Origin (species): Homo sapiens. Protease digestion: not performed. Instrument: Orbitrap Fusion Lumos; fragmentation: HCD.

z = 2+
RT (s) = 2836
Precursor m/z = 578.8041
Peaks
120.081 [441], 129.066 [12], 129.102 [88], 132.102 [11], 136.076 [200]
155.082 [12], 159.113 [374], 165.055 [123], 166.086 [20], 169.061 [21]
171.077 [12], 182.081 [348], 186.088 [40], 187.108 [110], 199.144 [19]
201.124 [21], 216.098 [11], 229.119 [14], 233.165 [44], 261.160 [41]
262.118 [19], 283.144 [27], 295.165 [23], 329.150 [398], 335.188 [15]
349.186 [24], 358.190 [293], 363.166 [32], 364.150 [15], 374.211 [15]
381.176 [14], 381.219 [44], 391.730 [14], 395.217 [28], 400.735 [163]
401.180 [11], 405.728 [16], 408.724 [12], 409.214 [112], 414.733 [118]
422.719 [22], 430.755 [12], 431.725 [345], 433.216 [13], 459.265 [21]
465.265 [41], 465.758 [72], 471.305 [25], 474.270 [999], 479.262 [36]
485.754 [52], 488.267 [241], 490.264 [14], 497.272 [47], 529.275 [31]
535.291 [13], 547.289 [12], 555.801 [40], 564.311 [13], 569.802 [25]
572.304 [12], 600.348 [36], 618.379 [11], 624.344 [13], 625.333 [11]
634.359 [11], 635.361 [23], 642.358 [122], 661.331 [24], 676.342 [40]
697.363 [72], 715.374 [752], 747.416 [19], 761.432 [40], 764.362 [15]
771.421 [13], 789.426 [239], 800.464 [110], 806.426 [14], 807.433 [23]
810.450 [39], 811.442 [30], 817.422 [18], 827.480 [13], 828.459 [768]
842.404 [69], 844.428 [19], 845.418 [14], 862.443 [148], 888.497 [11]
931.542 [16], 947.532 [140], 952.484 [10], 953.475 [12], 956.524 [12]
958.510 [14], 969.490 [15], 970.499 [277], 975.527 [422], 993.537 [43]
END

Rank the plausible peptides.
SVKREDIFY
Conf.: 99%
Runners-up: none close

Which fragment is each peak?
y1 = 182.08 | y2 = 329.15 | y6 = 842.40 | y7 = 970.50 | y7++ = 485.75 | y8++ = 535.29 | b2 = 187.11 | b4 = 471.31 | b5 = 600.35 | b6 = 715.37 | b6++ = 358.19 | b7 = 828.46 | b7++ = 414.73 | b8 = 975.53 | b8++ = 488.27 | y7-H2O = 952.48 | y7-NH3 = 953.48 | b6-H2O = 697.36 | b6-H2O++ = 349.19 | b7-H2O = 810.45 | b7-H2O++ = 405.73 | b8-H2O++ = 479.26 | a2 = 159.11 | a7 = 800.46 | a8 = 947.53 | precursor-H2O++ = 569.80 | int. DI-CO = 201.12 | int. DI = 229.12 | int. IF-CO = 233.17 | int. IF = 261.16 | int. RED = 401.18 | int. KRED = 529.28 | imm(F) = 120.08 | imm(Y) = 136.08